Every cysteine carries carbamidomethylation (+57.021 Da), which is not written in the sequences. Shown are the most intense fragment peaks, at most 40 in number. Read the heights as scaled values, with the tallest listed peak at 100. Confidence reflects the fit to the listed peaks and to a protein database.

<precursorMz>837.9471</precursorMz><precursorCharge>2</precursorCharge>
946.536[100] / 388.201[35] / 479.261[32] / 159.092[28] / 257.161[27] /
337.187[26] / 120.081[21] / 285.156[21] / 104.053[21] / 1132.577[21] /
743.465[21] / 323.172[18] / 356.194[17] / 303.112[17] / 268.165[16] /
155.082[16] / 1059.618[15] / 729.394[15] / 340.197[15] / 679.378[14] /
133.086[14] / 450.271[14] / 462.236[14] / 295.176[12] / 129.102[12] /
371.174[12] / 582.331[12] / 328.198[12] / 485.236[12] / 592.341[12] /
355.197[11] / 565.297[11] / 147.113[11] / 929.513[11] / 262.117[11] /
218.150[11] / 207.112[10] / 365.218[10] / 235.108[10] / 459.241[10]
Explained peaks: imm M 104.053, imm F 120.081, y1-H2O 129.102, y1 147.113, y2 218.150, int(IPG) 268.165, int(GGGL) 285.156, b4 303.112, int(PGLS) 355.197, y3 365.218, y4-NH3 462.236, y4 479.261, y5 592.341, y6 679.378, y9-NH3 929.513, y9 946.536, y10 1059.618
Top candidate: MGGGLAEIPGLSINFAK
Conf.: very strong
Calculated mass: 1673.8811 Da | Precursor error: -0.9 ppm | Share of listed intensity explained: 48% | Protein's organism: Homo sapiens

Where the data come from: Species sampled: Homo sapiens. Recorded for this sample: material: primary macrophages; treatment: uninfected; time: 6 h; extract: phosphopeptide enrichment (iron affinity); method: Q Exactive positive DDA top10 HCD, 110 min gradient. MS/MS fragmentation: HCD.